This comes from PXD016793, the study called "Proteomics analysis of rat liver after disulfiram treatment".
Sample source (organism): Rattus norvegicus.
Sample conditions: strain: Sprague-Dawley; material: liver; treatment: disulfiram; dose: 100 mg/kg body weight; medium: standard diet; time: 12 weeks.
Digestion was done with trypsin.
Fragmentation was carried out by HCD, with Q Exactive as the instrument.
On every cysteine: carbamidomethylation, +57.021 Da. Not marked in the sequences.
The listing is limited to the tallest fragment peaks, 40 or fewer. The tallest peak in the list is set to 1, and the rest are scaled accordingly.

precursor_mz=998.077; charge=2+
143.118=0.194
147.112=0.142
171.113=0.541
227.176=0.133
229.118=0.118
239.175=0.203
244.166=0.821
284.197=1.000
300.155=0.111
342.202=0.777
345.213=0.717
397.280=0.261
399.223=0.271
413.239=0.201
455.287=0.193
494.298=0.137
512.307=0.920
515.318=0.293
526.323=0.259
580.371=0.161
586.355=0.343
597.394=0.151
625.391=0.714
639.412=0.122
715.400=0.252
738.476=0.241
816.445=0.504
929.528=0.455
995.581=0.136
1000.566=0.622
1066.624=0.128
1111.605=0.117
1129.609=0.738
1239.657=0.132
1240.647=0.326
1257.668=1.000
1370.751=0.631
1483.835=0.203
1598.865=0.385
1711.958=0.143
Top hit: AVILDLLQEALTEAGLTPK - high
Molecular formula: C90H155N21O29 | Protein: tRNA N6-adenosine threonylcarbamoyltransferase (Osgep, Q9WVS2) | Protein positions: 51-69 | Order not shown by the fragments: A1-V2, G15-L16
Fragment matches: 284.197: b3, 1257.668: y12, 512.307: b5, 244.166: y2, 342.202: internal-ILD, 1129.609: y11, 345.213: y3, 625.391: b6, 1370.751: y13, 1000.566: y10, 171.113: b2, 816.445: y8, 929.528: y9, 1598.865: y15, 586.355: y6, 1240.647: y12-NH3, 515.318: y5, 397.280: b4, 715.400: y7, 738.476: b7, 1483.835: y14, 143.118: a2, 455.287: internal-ILDL, 597.394: a6, 1711.958: y16, 147.112: y1, 494.298: b5-H2O, 995.581: b9, 227.176: internal-IL, 1239.657: y12-H2O, 1066.624: b10, 229.118: internal-LD, 1111.605: y11-H2O